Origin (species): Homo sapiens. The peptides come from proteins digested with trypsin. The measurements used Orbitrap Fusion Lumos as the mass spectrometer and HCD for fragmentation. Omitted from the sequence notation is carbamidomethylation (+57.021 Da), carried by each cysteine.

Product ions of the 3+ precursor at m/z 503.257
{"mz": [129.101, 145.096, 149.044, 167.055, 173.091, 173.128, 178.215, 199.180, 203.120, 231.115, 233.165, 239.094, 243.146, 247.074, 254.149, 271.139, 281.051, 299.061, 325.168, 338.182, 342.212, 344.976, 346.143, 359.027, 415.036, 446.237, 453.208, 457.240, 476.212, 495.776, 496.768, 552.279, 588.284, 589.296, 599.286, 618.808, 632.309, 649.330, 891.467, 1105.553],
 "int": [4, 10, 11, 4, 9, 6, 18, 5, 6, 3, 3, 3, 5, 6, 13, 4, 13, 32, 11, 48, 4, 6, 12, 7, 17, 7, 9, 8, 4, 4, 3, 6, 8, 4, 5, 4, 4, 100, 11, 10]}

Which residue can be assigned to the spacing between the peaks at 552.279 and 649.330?
Here the gap is 97.051, a match for proline (P) with its residue mass of 97.053.

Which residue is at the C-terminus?
Arginine, R.

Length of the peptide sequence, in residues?
It contains 12 residues.

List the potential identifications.
ATVMDVK[+114.0429]PVDYR
Est. probability: 0.99

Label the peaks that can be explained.
  338.18 y2
  453.21 y3
  552.28 y4
  649.33 y5
  325.17 y5++
  891.47 y6
  446.24 y6++
  495.78 y7++
  1105.55 y8
  618.81 y9++
  173.09 b2
  632.31 y5-NH3
  254.15 b3-H2O
  599.29 b6-H2O
  145.10 a2
  203.12 int(VM-CO)
  231.12 int(VM)
  247.07 int(MD)
  342.21 int(VK[+114.0429])
  346.14 int(VMD)
  457.24 int(DVK[+114.0429])
  588.28 int(MDVK[+114.0429])

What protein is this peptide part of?
Replication protein A 70 kDa DNA-binding subunit (RPA1, P27694), residues 589 to 600.

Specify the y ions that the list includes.
y2, y3, y4, y5, y6, y7, y8 and y9.

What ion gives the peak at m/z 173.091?
The signal at m/z 173.091 corresponds to b2, namely the first 2 residues (AT), charge 1+.

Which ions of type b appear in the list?
b2.